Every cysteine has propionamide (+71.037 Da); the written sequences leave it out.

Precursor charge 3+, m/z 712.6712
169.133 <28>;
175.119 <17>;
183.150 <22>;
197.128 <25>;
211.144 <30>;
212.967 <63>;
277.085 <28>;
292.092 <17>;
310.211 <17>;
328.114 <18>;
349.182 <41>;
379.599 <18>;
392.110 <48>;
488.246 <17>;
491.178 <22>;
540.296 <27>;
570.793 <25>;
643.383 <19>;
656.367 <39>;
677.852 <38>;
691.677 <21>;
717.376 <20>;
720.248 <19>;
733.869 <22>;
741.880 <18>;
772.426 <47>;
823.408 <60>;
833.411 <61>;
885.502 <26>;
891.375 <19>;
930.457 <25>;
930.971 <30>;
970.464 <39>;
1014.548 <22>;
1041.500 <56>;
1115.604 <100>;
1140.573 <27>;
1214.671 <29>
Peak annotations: y1 = 175.119 | y3 = 349.182 | y8 = 833.411 | y9 = 970.464 | y10 = 1041.500 | y11 = 1140.573 | y11^2 = 570.793 | y13^2 = 677.852 | y14^2 = 741.880 | y15^2 = 823.408 | y17^2 = 930.457 | b2 = 277.085 | b3 = 392.110 | b4 = 491.178 | b3-CH4SO = 328.114
Match: M[+15.9949]EDVYQTLVAHGQALDSSR (confidence 99%)
Modified residues: oxidation on M1
Error: -1.7 ppm
Intensity explained: 43%
Bonds covered: 11 of 18
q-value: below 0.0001
From protein: Breast cancer anti-estrogen resistance protein 1 (BCAR1, Q29RQ6)
Position in protein: 564-582
Observed mass: 2134.992 Da
Stretches of unproven order: M1-E2, T7-L8, G12-D16
Likely co-fragmented peptide: IPVTELEVVQAAR (2+, m/z 712.91): b2 = 211.144 | b3 = 310.211 | b5 = 540.296 | y6 = 643.383 | y7 = 772.426 | y9 = 1014.548 | y10 = 1115.604 | y11 = 1214.671

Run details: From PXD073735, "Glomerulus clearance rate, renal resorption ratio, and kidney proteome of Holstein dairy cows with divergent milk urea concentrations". The sample was obtained from Bos taurus. Sample details: strain: German Holstein; material: kidney cortex and medulla; medium: total mixed ration, 15% crude protein. Protein cleavage by trypsin. Instrument | Q Exactive HF.